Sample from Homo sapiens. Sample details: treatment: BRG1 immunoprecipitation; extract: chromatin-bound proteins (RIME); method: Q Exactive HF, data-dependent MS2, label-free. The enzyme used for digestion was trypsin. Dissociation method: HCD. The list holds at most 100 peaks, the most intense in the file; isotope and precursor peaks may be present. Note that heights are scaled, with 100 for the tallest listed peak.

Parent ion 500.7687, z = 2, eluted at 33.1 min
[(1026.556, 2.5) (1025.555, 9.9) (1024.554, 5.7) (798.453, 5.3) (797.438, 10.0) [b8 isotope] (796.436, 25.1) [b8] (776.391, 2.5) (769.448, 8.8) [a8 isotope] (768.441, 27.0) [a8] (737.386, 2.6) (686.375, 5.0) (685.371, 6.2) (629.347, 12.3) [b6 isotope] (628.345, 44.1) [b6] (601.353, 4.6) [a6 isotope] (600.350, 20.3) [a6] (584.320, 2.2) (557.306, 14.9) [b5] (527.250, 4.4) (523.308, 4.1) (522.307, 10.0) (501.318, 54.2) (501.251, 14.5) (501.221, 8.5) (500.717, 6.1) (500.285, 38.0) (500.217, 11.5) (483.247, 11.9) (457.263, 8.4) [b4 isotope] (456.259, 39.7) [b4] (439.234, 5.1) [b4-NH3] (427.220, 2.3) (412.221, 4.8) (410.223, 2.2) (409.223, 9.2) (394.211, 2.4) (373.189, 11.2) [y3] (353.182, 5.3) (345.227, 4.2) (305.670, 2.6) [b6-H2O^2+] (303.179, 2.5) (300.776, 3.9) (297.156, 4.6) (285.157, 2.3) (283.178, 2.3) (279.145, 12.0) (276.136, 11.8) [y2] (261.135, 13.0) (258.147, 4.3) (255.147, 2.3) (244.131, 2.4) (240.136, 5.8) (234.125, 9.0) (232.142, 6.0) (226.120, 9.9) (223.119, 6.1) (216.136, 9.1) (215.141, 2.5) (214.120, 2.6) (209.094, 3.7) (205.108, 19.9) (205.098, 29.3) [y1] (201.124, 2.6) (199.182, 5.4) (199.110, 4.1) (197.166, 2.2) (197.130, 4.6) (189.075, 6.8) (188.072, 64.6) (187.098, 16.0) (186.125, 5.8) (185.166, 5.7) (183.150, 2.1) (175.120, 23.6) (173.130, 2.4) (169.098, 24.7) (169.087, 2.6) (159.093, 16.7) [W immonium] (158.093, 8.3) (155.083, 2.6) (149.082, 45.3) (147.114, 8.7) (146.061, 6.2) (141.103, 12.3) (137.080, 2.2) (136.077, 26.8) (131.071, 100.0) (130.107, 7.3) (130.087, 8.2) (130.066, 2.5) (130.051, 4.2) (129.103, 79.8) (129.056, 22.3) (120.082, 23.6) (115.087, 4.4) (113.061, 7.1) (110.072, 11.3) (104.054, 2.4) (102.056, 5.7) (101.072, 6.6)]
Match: RLAN(+0.98)TAPAW
Estimated probability: 95%
PTMs: deamidation on N4
Molecular formula: C45H69N13O13
Explained intensity: 24%
Source protein: SWI/SNF-related matrix-associated actin-dependent regulator of chromatin subfamily B member 1 (SMARCB1, Q12824)
Position in protein: 377-385
Observed mass: 999.523 Da
Residues the ladder does not order: R1-N4